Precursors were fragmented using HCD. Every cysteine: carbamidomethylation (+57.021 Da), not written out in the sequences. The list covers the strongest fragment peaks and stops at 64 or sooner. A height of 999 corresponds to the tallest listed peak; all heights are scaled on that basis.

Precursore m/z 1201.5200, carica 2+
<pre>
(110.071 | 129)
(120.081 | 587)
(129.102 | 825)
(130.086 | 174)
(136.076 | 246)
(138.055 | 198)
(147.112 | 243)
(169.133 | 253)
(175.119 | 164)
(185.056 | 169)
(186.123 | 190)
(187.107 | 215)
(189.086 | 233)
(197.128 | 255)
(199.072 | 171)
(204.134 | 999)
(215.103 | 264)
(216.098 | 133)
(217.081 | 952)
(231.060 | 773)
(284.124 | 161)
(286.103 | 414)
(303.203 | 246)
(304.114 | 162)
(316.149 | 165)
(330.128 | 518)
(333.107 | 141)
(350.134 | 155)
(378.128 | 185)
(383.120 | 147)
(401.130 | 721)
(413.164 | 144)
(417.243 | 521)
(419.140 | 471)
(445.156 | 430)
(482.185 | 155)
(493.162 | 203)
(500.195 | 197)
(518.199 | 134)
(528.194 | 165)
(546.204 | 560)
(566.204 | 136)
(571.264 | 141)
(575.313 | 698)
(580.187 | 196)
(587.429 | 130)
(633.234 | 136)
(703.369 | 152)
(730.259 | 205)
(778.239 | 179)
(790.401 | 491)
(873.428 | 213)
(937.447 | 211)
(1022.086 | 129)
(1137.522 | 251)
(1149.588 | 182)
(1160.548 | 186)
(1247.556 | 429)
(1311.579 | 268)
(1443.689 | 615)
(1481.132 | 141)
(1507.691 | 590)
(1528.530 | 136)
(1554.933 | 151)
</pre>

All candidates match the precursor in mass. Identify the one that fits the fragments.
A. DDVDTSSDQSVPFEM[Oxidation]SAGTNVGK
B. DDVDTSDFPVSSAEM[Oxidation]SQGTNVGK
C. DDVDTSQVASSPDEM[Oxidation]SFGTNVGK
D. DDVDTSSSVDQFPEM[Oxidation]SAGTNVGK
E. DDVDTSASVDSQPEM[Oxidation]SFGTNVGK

B, DDVDTSDFPVSSAEM[Oxidation]SQGTNVGK.

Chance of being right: 99%
Identified fragments:
120.08,imm(F)
129.10,y1-H2O
130.09,y1-NH3
147.11,y1
169.13,PV-CO internal
186.12,y2-H2O
187.11,y2-NH3
189.09,TS internal
197.13,PV internal
199.07,DT-H2O internal
204.13,y2
215.10,DV internal
216.10,SQ internal
217.08,DT internal
231.06,b2
286.10,DTS-H2O internal
303.20,y3
304.11,DTS internal
316.15,VDT internal
330.13,b3
350.13,SDF internal
417.24,y4
419.14,DTSD internal
445.16,b4
528.19,b5-H2O
546.20,b5
575.31,y6
633.23,b6
703.37,y7
730.26,b7-H2O
790.40,y8
937.45,y9
1137.52,y11
1160.55,y12-CH4SO
1311.58,y13
1507.69,y15